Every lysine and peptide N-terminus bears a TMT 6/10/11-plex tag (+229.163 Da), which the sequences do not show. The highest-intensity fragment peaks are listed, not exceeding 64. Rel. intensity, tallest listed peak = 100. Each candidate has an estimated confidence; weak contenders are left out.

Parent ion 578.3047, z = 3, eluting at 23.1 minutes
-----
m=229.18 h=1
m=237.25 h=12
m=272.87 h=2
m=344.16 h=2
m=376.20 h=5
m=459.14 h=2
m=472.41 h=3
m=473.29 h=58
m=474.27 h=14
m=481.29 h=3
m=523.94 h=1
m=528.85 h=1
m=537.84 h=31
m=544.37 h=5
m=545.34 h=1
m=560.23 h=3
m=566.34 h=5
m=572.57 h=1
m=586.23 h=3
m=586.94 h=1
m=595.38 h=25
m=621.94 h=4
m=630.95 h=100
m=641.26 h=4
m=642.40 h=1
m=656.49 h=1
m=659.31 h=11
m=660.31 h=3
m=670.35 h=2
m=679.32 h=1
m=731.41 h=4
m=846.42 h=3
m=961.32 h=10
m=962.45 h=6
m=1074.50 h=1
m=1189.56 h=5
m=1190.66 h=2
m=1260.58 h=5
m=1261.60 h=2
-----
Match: EN[+0.9840]GVTDDLDAPK, probability 98%
Modifications: deamidation on N2; Calculated monoisotopic mass: 1731.8933 Da; Share of listed intensity explained: 87%; Species: Homo sapiens; Observed mass: 1731.892 Da; Residues the ladder does not order: E1-T5
Identified fragments: y2 2+ = 237.25 | y3 2+ = 272.87 | y1 = 376.20 | b7-H2O 2+ = 472.41 | y2 = 473.29 | b7 2+ = 481.29 | b8 2+ = 537.84 | y3 = 544.37 | y3 iso1 = 545.34 | b9-H2O 2+ = 586.23 | b9 2+ = 595.38 | b10 2+ = 630.95 | y4 = 659.31 | y4 iso1 = 660.31 | b5 = 731.41 | b6 = 846.42 | b7 = 961.32 | b7 iso1 = 962.45 | b8 = 1074.50 | b9 = 1189.56 | b9 iso1 = 1190.66 | b10 = 1260.58 | b10 iso1 = 1261.60

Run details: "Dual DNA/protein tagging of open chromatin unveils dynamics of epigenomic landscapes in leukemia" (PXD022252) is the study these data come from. Taxonomy: Homo sapiens. Biotin-labelled nuclear lysates enriched on streptavidin beads, on-bead LysC/trypsin digestion, TMT labelling, pooling, basic reversed-phase fractionation into 24 fractions; nanoLC on Accucore C18, Orbitrap Fusion with SPS-MS3 TMT quantification. Conditions of this sample: material: nuclear lysate; extract: streptavidin enrichment of biotin-tagged chromatin proteins. The protein sample was treated with trypsin for digestion. The instrument in this experiment was LTQ Orbitrap; ions were fragmented by CID. Fragment m/z values are accurate only to about 0.5.